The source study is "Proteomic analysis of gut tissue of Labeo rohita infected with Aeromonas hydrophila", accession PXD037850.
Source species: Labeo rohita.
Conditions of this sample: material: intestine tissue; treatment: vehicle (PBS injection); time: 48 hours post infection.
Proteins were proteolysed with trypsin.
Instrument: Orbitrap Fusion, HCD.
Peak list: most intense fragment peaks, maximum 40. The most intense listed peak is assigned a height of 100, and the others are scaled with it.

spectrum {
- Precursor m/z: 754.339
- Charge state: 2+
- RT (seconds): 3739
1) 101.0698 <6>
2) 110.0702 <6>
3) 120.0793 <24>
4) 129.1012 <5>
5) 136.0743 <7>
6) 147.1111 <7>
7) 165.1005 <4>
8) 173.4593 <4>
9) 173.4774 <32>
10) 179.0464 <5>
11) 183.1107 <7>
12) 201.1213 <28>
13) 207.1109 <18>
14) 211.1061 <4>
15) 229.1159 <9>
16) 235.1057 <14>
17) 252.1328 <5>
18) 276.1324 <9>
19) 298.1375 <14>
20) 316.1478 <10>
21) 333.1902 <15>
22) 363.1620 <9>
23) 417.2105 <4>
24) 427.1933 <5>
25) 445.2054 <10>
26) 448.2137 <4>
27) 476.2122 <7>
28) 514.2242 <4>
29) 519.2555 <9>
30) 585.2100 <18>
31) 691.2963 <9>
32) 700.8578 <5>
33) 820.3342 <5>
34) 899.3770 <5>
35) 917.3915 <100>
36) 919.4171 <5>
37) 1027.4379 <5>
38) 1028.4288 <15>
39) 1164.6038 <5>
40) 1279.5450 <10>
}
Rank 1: EVSFQPEGDADWK
Confidence in the match: 99%
Mods: none | Intensity explained: 78% | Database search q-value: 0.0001 | Order not fixed by the main ion series: E1-V2, F4-Q5, G8-D9
Assignments:
101.0698	immonium Q
120.0793	immonium F
129.1012	y1-H2O
147.1111	y1
201.1213	a2
207.1109	SF-CO internal
211.1061	b2-H2O
229.1159	b2
235.1057	SF internal
276.1324	FQ internal
298.1375	b3-H2O
316.1478	b3
333.1902	y2
363.1620	SFQ internal
445.2054	b4-H2O
448.2137	y3
514.2242	y9-H2O²⁺
519.2555	y4
585.2100	PEGDAD internal
691.2963	y6
820.3342	y7
899.3770	y8-H2O
917.3915	y8
1027.4379	y9-H2O
1028.4288	y9-NH3
1279.5450	y11